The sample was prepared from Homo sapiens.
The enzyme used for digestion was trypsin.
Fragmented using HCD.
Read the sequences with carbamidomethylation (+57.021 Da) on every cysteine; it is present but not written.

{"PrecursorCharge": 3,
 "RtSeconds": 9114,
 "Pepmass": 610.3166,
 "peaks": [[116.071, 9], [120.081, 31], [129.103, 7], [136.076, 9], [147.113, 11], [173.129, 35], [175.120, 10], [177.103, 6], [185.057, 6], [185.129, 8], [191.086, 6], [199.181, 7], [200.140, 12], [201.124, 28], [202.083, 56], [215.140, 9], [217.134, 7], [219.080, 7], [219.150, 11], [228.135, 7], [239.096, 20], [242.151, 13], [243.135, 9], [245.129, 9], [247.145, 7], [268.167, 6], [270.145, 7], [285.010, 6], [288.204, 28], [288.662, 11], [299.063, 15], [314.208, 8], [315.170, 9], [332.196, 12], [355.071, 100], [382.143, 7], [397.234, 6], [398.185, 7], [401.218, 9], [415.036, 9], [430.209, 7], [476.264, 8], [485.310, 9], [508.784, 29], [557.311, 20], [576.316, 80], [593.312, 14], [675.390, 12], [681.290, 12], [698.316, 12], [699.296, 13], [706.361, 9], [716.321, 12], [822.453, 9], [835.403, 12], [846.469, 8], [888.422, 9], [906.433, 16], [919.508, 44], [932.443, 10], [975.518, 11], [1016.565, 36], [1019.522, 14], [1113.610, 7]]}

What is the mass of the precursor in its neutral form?
The expression (m/z − 1.00728) × 3 evaluates to 1827.928 Da.

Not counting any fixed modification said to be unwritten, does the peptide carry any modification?
The answer is no.

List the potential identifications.
SNIGTEGGPPPFVPFGQK (0.99)

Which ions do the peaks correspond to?
120.081: Imm-F; 129.103: y(1)-H2O; 147.113: y(1); 185.057: b(2)-NH3; 200.140: int NI-CO; 202.083: b(2); 217.134: int PF-CO; 219.150: int FV-CO; 228.135: int NI; 245.129: int PF; 247.145: int FV; 288.662: y(5)²⁺; 315.170: b(3); 332.196: y(3); 401.218: int VPFG; 430.209: int PFGQ; 508.784: y(9)²⁺; 557.311: y(10)²⁺; 576.316: y(5); 675.390: y(6); 698.316: b(8)-H2O; 699.296: b(8)-NH3; 716.321: b(8); 822.453: y(7); 919.508: y(8); 1016.565: y(9); 1113.610: y(10)

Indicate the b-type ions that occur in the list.
b2, b3 and b8.

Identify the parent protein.
Tudor domain-containing protein 3 (TDRD3, Q9H7E2), residues 80 to 97.

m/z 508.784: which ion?
At m/z 508.784: y(9)²⁺, corresponding to the last 9 residues (PPFVPFGQK), charge 2+.

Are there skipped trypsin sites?
None.